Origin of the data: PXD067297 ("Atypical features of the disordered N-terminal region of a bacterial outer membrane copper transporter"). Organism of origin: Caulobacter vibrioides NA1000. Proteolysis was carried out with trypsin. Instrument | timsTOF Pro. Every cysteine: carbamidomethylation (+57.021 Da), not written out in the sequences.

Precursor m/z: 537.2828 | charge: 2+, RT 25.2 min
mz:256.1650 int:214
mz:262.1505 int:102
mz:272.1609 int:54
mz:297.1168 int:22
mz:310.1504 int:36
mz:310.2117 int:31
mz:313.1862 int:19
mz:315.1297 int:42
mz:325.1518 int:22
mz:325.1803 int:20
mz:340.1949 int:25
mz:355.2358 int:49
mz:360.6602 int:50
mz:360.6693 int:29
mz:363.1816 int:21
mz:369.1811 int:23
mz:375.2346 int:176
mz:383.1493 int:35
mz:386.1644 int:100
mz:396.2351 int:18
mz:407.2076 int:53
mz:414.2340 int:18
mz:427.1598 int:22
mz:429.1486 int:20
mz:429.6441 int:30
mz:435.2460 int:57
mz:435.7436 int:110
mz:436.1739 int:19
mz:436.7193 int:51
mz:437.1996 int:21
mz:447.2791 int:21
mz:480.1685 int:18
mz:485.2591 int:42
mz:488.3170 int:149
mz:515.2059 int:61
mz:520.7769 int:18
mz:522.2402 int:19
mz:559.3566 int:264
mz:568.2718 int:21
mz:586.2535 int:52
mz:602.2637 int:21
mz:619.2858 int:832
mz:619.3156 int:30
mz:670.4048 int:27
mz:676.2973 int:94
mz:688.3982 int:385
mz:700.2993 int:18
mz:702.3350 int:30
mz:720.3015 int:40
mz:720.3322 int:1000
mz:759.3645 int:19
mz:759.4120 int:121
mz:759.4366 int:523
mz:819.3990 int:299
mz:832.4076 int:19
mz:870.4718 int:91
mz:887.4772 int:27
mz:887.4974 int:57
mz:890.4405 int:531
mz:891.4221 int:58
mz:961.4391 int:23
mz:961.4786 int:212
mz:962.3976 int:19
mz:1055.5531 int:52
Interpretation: DAQAEAILSR
Conf.: secure, 99%
Next best: none found
PTMs: none
Molecular formula: C44H76N14O17
Theoretical neutral mass: 1072.5513 Da
Precursor error: -0.2 ppm
Backbone bonds with an ion: 7 of 9
Protein match: Glucose/fructose transport protein (CCNA_00857, A0A0H3C6H3)
Observed mass: 1072.551 Da
Order taken from the database: D1-A2, S9-R10
Peak annotations:
262.1505  y2
297.1168  b3-H2O
315.1297  b3
375.2346  y3
386.1644  b4
435.2460  y8-H2O²⁺
488.3170  y4
515.2059  b5
559.3566  y5
586.2535  b6
688.3982  y6
759.4366  y7
870.4718  y8-NH3
887.4974  y8
Probably mixed in: LAAVTPDMTR/2 at m/z 537.78, with b3 256.1650, b4 355.2358, y3 407.2076, y5 619.2858, y6 720.3322, y7 819.3990, y8 890.4405, y9 961.4786